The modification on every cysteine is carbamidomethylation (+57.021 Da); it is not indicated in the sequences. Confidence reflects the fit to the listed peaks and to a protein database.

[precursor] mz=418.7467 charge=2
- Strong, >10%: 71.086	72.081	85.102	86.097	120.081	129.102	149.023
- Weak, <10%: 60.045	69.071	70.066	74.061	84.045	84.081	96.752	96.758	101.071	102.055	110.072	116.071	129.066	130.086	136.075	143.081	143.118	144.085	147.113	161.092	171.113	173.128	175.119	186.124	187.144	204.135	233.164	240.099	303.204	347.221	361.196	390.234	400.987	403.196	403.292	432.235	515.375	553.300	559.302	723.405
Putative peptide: IGIYSVGK [secure]
Modified residues: none
Elemental formula: C39H65N9O11
Calculated monoisotopic mass: 835.4804 Da
Matched intensity: 52%
Bonds covered: 7 of 7
Labelled peaks:
- y1 +K, 147.113
- y2 +G, 204.135
- y3 +V, 303.204
- y4 +S, 390.234
- y5 +Y, 553.300
- y7 +GI, 723.405
- b2 +IG, 171.113
- y1-18, 129.102
- y1-17, 130.086
- y2-18, 186.124
- a2, 143.118
- imm S, 60.045
- imm V, 72.081
- imm K-17, 84.081
- imm L/I, 86.097
- imm Y, 136.075

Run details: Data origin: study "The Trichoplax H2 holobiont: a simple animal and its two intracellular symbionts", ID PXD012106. The sample is from Trichoplax sp. H2. The protease used was trypsin. Acquisition: HCD on Q Exactive.